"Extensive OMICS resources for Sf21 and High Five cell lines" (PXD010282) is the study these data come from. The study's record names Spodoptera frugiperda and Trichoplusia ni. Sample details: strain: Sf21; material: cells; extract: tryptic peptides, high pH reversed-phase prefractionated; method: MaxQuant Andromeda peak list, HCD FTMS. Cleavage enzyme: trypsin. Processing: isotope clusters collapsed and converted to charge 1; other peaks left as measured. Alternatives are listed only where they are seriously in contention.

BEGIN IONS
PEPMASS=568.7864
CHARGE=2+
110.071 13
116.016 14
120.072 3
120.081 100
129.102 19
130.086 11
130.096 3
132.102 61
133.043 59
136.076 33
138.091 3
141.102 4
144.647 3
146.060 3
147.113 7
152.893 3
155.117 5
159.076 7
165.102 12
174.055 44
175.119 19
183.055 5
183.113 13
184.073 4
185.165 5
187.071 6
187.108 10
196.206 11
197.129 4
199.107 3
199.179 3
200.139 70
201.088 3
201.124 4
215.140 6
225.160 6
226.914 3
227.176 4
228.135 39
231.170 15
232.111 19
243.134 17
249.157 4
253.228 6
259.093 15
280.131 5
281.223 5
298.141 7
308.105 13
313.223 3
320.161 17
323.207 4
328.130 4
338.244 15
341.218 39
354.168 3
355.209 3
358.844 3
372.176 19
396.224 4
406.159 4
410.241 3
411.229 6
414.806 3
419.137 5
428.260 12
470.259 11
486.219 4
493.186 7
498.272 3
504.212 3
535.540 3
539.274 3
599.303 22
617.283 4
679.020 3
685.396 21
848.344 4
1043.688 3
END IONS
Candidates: {"NLLEEFC(cam)VL": 0.98}
Molecular formula: C51H81N11O16S; Error: -0.1 ppm; Explained intensity: 46%; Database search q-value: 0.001; Precursor neutral mass: 1135.558 Da
Annotated peaks: 120.081 F immonium, 200.139 a2, 132.102 y1, 133.043 C(cam) immonium, 228.135 b2, 341.218 b3, 599.303 b5, 372.176 int. LEE, 231.170 y2, 470.259 b4, 406.159 int. EEF, 323.207 b3-H2O, 313.223 a3, 354.168 int. LEE-H2O